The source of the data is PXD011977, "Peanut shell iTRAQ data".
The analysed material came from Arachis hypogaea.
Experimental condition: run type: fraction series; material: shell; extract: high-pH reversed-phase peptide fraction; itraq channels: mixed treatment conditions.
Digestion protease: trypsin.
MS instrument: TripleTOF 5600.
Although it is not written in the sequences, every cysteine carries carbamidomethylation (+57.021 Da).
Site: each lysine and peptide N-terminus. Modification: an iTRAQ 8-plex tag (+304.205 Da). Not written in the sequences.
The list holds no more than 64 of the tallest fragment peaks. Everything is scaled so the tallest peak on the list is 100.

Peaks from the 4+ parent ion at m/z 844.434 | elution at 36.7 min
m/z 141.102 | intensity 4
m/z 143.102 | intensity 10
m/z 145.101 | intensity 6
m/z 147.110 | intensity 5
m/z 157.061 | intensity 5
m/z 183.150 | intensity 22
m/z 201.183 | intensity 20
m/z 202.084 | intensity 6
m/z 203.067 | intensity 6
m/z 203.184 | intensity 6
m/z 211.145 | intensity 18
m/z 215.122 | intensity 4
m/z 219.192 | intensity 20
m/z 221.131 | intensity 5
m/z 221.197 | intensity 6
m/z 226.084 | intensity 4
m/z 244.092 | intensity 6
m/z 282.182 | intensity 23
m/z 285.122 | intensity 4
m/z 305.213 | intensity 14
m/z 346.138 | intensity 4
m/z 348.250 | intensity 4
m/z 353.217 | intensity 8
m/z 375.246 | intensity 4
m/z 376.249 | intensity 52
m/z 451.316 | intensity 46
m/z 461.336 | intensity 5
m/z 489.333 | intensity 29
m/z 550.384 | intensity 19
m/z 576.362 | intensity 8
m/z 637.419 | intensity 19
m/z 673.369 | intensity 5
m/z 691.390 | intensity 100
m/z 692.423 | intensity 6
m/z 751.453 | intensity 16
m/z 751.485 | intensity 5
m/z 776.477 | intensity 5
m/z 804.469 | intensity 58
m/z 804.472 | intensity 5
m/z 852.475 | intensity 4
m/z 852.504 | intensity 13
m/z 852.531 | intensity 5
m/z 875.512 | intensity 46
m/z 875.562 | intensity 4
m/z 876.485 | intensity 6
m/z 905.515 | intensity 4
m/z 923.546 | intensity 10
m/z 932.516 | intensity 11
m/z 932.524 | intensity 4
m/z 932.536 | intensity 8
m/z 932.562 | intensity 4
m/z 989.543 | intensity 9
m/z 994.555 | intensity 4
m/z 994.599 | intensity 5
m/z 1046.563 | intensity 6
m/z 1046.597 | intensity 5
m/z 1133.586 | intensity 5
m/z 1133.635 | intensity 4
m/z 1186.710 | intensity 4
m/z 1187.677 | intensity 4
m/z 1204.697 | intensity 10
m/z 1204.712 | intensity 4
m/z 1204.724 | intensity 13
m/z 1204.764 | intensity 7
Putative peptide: ALSDLAGGGSSDSNEADTFAPLAATNSVK, almost certain
Modifications: only the fixed ones
Elemental formula: C129[13C]14H232N38[15N]2O53
Matched intensity: 67%
Bonds covered: 17 of 28
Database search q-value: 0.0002
Organism: Arachis hypogaea
Peak identities: y1 +K = 451.316, y2 +V = 550.384, y3 +S = 637.419, y4 +N = 751.453, y5 +T = 852.504, y6 +A = 923.546, y7 +A = 994.599, y9 +PL = 1204.724, b1 +A = 376.249, b2 +L = 489.333, b3 +S = 576.362, b4 +D = 691.390, b5 +L = 804.472, b6 +A = 875.512, b7 +G = 932.536, b8 +G = 989.543, b9 +G = 1046.563, y9-H2O = 1186.710, y9-NH3 = 1187.677, b4-H2O = 673.369, a1 = 348.250, a2 = 461.336, a5 = 776.477, int PL-CO = 183.150, int SD = 203.067, int PL = 211.145, int NE = 244.092, int APL = 282.182, int APLA = 353.217, intact tag = 305.213